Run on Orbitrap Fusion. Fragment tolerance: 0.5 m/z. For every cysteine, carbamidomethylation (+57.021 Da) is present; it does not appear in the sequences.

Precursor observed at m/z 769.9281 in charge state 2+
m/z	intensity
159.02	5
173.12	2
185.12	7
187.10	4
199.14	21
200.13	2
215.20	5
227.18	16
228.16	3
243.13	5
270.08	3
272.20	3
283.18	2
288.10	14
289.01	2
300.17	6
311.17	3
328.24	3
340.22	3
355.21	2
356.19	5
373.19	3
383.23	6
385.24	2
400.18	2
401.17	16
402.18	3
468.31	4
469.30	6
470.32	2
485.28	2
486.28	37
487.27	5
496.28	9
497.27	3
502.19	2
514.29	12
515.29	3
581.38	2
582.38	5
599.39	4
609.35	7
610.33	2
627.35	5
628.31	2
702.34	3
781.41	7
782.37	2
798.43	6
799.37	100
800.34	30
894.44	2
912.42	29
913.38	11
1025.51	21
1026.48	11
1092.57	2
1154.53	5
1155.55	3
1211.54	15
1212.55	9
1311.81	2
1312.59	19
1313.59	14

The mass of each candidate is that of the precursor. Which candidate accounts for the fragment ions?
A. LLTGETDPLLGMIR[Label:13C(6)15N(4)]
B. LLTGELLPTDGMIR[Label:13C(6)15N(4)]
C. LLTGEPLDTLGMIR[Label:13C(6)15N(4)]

B fits best.

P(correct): 99%
Ions assigned:
| m/z | ion |
|---|---|
| 799.37 | y7 |
| 486.28 | y4 |
| 800.34 | y7 13C |
| 912.42 | y8 |
| 199.14 | a2 |
| 1025.51 | y9 |
| 1312.59 | y12 |
| 227.18 | b2 |
| 1211.54 | y11 |
| 1313.59 | y12 13C |
| 514.29 | b5 |
| 1026.48 | y9 13C |
| 913.38 | y8 13C |
| 1212.55 | y11 13C |
| 496.28 | b5-H2O |
| 185.12 | y1 |
| 781.41 | y7-H2O |
| 609.35 | b6-H2O |
| 300.17 | a3 |
| 469.30 | y4-NH3 |
| 1154.53 | y10 |
| 627.35 | b6 |
| 487.27 | y4 13C |
| 468.31 | y4-H2O |
| 599.39 | a6 |
| 1155.55 | y10 13C |
| 328.24 | b3 |
| 515.29 | b5 13C |
| 702.34 | y6 |
| 1092.57 | b11-H2O |
| 894.44 | y8-H2O |
| 385.24 | b4 |
| 628.31 | b6 13C |
| 470.32 | y4-NH3 13C |
| 400.18 | y7^2+ |